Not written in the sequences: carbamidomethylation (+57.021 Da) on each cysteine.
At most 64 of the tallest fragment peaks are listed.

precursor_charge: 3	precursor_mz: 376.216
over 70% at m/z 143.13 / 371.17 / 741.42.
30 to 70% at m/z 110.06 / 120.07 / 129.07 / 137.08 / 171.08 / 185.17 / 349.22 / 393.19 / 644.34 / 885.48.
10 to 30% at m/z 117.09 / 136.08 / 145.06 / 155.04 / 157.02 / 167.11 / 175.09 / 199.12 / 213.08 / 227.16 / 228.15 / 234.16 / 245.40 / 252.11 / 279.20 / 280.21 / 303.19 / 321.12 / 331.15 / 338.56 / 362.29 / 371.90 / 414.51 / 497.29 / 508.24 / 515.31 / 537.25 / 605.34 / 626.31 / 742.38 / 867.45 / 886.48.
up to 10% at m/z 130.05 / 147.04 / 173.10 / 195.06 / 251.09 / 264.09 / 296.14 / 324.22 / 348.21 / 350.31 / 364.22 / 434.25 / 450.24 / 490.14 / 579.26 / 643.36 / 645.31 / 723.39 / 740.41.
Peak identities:
155.04  y1 +K(+8.01)
252.11  y2 +P
349.22  y3 +P
175.09  y3^2
515.31  y4 +R(+10.01)
644.34  y5 +E
741.42  y6 +P
371.17  y6^2
885.48  y8 +GS
129.07  b2 +AG
137.08  y1-18
234.16  y2-18
331.15  y3-18
497.29  y4-18
350.31  y3 M+1
645.31  y5 M+1
742.38  y6 M+1
886.48  y8 M+1
Top hit: AGLGSPER(+10.01)PPK(+8.01) (0.99)
Modifications: a heavy SILAC label on R8 and a heavy SILAC label on K11; Elemental formula: C36[13C]12H81N9[15N]6O15; Backbone bonds with an ion: 8 of 10; Source protein: Coiled-coil domain-containing protein 86 (CCDC86, Q9H6F5); Protein positions: 54-64

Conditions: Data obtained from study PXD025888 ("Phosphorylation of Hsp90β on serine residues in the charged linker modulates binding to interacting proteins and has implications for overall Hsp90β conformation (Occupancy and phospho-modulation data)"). organism=Homo sapiens. Instrument: Orbitrap Fusion. Fragment masses are of low resolution, good to about 0.5 m/z.